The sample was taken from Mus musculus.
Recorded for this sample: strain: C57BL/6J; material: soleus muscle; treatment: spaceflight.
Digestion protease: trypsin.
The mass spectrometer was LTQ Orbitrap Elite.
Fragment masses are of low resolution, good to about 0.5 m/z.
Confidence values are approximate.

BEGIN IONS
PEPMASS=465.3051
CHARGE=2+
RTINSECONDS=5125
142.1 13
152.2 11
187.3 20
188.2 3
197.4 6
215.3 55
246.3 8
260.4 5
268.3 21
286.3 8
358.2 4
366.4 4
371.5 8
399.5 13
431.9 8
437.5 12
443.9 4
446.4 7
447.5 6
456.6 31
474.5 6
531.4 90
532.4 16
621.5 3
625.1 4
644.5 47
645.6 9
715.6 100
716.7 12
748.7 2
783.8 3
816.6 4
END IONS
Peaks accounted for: 187.3 -> a_2; 215.3 -> b_2; 260.4 -> y_2; 268.3 -> b_3-H2O; 286.3 -> b_3; 399.5 -> b_4; 456.6 -> precursor-H2O^2+; 474.5 -> y_4; 531.4 -> y_5; 532.4 -> y_5 iso1; 644.5 -> y_6; 645.6 -> y_6 iso1; 715.6 -> y_7; 716.7 -> y_7 iso1; 783.8 -> b_8; 816.6 -> y_8
Candidate: LTALGTILK
Est. probability: 0.99
Modified residues: none; Mass error: -0.1 ppm; Cleavages seen: 7 of 8; Protein: Myoglobin (Mb, P04247); Location: 70-78; Organism: Mus musculus